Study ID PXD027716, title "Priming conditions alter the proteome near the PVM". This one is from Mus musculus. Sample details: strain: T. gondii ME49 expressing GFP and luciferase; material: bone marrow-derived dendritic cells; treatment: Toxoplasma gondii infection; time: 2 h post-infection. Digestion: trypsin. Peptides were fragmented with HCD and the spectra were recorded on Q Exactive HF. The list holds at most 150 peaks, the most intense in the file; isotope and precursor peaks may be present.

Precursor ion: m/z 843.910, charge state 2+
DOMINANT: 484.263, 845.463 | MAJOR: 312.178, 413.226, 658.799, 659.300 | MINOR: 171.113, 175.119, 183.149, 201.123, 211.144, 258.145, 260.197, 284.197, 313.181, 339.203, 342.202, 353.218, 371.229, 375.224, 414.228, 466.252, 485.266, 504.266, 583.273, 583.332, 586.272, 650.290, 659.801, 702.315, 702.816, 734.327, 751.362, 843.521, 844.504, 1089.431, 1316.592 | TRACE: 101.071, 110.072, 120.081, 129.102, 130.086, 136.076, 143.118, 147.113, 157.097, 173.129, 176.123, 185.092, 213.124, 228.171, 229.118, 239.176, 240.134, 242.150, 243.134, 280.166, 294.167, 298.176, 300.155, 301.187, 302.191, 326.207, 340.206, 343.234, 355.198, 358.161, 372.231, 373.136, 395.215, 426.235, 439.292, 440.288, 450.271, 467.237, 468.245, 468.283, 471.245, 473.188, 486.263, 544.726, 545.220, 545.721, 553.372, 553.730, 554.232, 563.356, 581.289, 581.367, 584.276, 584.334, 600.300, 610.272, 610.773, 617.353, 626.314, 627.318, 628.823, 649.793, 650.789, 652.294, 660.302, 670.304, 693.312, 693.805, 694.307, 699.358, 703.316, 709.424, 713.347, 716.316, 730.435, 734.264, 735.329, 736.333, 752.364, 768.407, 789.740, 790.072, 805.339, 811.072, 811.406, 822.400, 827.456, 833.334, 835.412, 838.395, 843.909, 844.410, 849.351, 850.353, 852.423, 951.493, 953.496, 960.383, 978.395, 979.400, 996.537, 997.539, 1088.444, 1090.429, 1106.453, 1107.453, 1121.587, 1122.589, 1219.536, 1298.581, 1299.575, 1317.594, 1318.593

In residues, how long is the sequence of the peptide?
15 residues long.

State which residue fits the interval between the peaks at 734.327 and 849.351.
The spacing comes out at 115.024. That corresponds to aspartate (D), residue mass 115.027.

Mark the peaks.
- y1, 175.119
- y2, 312.178
- y3, 413.226
- y4, 484.263
- y5, 583.332
- y6, 734.327
- y7, 849.351
- y8, 978.395
- y9, 1106.453
- y9^2, 553.730
- y10, 1219.536
- y10^2, 610.272
- y11, 1316.592
- y11^2, 658.799
- y12^2, 702.315
- b2, 171.113
- b3, 284.197
- b4, 371.229
- b5, 468.283
- b6, 581.367
- b7, 709.424
- b9, 953.496
- y2-H2O, 294.167
- y3-H2O, 395.215
- y4-H2O, 466.252
- y4-NH3, 467.237
- y6-H2O, 716.316
- y8-H2O, 960.383
- y9-H2O, 1088.444
- y9-NH3, 1089.431
- y9-H2O^2, 544.726
- y9-NH3^2, 545.220
- y11-H2O, 1298.581
- y11-H2O^2, 649.793
- y11-NH3^2, 650.290
- y12-H2O^2, 693.312
- y12-NH3^2, 693.805
- b4-H2O, 353.218
- b5-H2O, 450.271
- b6-H2O, 563.356
- a2, 143.118
- a4, 343.234
- a5, 440.288
- a6, 553.372
- precursor^2, 843.909
- int SP-CO, 157.097
- int LS-CO, 173.129
- int PL-CO, 183.149
- int SP, 185.092
- int LS, 201.123
- int PL, 211.144
- int GLS-H2O, 240.134
- int LQ, 242.150
- int GLS, 258.145
- int LSP-H2O, 280.166
- int LSP, 298.176
- int PLQ, 339.203
- int GLSP, 355.198
- int QED, 373.136
- int SPLQ, 426.235
- int PLQE, 468.245
- int PLQED, 583.273
- int PLQEDC[Trioxidation], 734.264
- Q immonium, 101.071
- H immonium, 110.072
- y1+i, 176.123
- y2+i, 313.181
- int PLQ+i, 340.206
- b4+i, 372.231
- y3+i, 414.228
- y4+i, 485.266
- y9-NH3^2+i, 545.721
- y9^2+i, 554.232
- int PLQED+i, 584.276
- y5+i, 584.334
- y10^2+i, 610.773
- y11-NH3^2+i, 650.789
- y11^2+i, 659.300
- y11^2+2i, 659.801
- y11^2+3i, 660.302
- y12-NH3^2+i, 694.307
- y12^2+i, 702.816
- y12^2+2i, 703.316
- y6+i, 735.329
- y6+2i, 736.333
- precursor^2+i, 844.410
- y7+i, 850.353
- y8+i, 979.400
- y9-NH3+i, 1090.429
- y9+i, 1107.453
- y11-H2O+i, 1299.575
- y11+i, 1317.594
- y11+2i, 1318.593

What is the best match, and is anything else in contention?
LGLSPLQEDC[Trioxidation]VATHR
Est. probability: 90%

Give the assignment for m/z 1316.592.
At m/z 1316.592: y11, corresponding to the last 11 residues (PLQEDCVATHR), charge 1+.

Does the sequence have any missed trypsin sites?
No, none.